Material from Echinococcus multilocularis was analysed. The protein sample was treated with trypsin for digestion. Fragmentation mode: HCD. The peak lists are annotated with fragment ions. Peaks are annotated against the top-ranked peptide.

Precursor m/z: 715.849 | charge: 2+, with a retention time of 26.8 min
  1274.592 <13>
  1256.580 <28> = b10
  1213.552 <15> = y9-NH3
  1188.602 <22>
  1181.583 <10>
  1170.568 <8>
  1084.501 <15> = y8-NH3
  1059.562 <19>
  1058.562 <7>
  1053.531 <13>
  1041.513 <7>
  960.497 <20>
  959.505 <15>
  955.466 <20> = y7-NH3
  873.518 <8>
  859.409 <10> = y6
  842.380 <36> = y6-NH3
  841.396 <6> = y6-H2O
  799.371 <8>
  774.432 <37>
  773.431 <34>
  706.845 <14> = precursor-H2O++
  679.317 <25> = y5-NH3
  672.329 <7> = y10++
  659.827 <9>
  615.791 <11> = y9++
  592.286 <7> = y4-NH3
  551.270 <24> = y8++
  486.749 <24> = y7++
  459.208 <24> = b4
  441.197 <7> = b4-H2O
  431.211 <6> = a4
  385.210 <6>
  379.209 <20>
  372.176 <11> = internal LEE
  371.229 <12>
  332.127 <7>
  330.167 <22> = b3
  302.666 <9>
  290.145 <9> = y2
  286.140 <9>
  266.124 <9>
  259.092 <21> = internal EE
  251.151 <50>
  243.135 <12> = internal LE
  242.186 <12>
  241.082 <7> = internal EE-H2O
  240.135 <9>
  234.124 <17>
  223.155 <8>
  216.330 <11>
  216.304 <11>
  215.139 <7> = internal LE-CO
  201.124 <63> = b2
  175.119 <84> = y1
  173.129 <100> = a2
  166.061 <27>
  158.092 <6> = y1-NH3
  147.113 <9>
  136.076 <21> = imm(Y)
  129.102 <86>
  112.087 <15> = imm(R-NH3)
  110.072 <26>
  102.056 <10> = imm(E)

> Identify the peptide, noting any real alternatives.
SLEELYSYRDR
Conf.: confident, 99%
Other possibilities: n/a

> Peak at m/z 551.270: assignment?
What appears at m/z 551.270 is y8++, namely the last 8 residues (ELYSYRDR), charge 2+.

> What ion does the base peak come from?
m/z 173.129: a2, the first 2 residues (SL), charge 1+, minus CO.

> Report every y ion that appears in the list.
y1, y2, y6, y7, y8, y9 and y10.